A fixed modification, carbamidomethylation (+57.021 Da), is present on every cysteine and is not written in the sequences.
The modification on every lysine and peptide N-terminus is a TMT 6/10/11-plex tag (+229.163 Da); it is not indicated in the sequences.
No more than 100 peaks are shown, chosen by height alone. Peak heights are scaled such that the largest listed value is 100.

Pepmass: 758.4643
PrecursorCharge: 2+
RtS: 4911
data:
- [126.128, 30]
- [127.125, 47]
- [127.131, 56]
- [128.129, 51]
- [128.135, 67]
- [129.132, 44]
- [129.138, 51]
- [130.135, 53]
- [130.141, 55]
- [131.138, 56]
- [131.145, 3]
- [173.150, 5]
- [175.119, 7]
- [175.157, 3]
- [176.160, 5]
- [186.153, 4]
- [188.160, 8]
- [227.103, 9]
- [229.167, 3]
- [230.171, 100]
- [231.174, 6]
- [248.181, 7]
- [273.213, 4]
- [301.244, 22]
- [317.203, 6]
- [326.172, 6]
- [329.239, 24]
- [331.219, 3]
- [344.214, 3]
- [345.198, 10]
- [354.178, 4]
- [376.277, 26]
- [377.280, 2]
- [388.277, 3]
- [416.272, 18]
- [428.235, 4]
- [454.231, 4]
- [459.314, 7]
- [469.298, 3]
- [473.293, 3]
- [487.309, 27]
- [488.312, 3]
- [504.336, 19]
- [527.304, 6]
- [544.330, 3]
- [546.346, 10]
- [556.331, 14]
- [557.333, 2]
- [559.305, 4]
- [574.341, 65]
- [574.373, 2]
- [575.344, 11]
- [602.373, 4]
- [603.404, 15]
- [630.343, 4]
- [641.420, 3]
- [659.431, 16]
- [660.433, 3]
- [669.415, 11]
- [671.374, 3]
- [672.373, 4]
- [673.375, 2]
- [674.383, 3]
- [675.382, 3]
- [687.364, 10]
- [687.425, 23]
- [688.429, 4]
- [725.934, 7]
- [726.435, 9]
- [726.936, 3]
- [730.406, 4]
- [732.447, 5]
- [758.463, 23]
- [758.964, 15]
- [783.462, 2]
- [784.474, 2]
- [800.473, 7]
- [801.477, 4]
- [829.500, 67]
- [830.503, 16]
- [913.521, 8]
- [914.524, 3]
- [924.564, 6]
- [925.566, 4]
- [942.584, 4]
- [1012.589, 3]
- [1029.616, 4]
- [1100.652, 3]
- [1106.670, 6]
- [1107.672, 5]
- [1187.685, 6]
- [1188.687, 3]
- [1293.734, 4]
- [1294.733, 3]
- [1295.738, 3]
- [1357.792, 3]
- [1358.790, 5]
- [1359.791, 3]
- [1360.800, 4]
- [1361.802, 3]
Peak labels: 126.128 -> reporter | 127.125 -> reporter | 127.131 -> reporter | 128.129 -> reporter | 128.135 -> reporter | 129.132 -> reporter | 129.138 -> reporter | 130.135 -> reporter | 130.141 -> reporter | 131.138 -> reporter | 131.145 -> reporter | 227.103 -> internal PE | 230.171 -> whole tag | 231.174 -> whole tag M+1 | 301.244 -> a1 | 326.172 -> internal PEV | 329.239 -> b1 | 376.277 -> y1 | 377.280 -> y1 M+1 | 388.277 -> a2 | 416.272 -> b2 | 454.231 -> internal PEVQ | 459.314 -> a3 | 469.298 -> b3-H2O | 487.309 -> b3 | 488.312 -> b3 M+1 | 504.336 -> y2 | 546.346 -> a4 | 556.331 -> b4-H2O | 557.333 -> b4-H2O M+1 | 574.341 -> b4 | 575.344 -> b4 M+1 | 603.404 -> y3 | 659.431 -> a5 | 660.433 -> a5 M+1 | 669.415 -> b5-H2O | 687.425 -> b5 | 688.429 -> b5 M+1 | 732.447 -> y4 | 758.463 -> precursor(2+) | 758.964 -> precursor(2+) M+1 | 784.474 -> b6 | 829.500 -> y5 | 830.503 -> y5 M+1 | 913.521 -> b7 | 914.524 -> b7 M+1 | 942.584 -> y6 | 1012.589 -> b8 | 1029.616 -> y7 | 1100.652 -> y8 | 1187.685 -> y9 | 1188.687 -> y9 M+1
Best candidate: VSASIPEVQK
Certainty: 0.99
Alternatives: n/a
Modified residues: only the fixed ones
Molecular formula: C62[13C]8H120N14[15N]2O20
Monoisotopic mass: 1514.9074 Da
Precursor error: +4.4 ppm
Backbone bonds with an ion: 9 of 9
Protein match: Inverted formin-2 (Inf2, Q0GNC1)
Protein positions: 887-896
Precursor neutral mass: 1514.914 Da
Order taken from the database: none

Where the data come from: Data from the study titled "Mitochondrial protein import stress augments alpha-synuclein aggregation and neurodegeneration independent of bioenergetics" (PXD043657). Organism of origin: Mus musculus. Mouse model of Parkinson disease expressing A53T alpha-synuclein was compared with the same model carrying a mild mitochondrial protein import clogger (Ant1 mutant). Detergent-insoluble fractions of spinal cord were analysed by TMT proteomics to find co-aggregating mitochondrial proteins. Experimental condition: material: spinal cord, Triton X-100 insoluble fraction; extract: 0.5% Triton X-100 insoluble fraction. Protease: trypsin. The peptides were measured on Orbitrap Fusion Lumos.